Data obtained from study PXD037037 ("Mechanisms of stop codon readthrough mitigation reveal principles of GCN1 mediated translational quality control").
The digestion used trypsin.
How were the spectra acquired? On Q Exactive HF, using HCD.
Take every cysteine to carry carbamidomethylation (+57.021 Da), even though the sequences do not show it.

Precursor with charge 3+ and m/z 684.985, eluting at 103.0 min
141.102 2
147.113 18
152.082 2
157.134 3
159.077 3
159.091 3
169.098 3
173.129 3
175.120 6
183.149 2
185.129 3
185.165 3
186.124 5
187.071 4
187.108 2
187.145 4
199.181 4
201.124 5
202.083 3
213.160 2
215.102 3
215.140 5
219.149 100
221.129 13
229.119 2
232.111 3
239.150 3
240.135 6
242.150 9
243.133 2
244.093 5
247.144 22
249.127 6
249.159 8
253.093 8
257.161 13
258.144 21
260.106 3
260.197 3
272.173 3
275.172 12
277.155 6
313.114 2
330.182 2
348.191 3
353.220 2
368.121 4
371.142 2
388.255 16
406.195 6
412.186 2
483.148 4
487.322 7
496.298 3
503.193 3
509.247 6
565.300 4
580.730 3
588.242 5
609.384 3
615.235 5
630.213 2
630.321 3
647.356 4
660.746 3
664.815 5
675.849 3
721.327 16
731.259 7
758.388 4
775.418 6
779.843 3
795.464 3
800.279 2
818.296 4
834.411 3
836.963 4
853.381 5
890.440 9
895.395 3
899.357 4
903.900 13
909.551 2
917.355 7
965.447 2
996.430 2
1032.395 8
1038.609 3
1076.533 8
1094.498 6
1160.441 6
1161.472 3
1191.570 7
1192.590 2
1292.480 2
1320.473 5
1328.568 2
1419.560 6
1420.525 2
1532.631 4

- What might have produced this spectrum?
  FVTFDDHDSVDQCVLQK, 99%

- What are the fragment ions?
  147.11: y1, 169.10: internal SV-H2O, 173.13: internal VT-CO, 185.17: internal VL-CO, 187.11: internal SV, 201.12: internal VT, 213.16: internal VL, 215.10: internal VD, 219.15: a2, 232.11: internal CV-CO, 242.15: internal LQ, 244.09: internal DQ, 247.14: b2, 253.09: internal DH, 257.16: y2-H2O, 258.14: y2-NH3, 260.11: internal CV, 275.17: y2, 330.18: b3-H2O, 348.19: b3, 368.12: internal DDH, 388.26: y3, 483.15: internal DDHD, 487.32: y4, 503.19: internal VDQC, 647.36: y5, 664.82: y11^2, 758.39: y6-NH3, 775.42: y6, 779.84: y13^2, 853.38: y14^2, 890.44: y7, 895.40: y15-NH3^2, 903.90: y15^2, 1076.53: y9, 1191.57: y10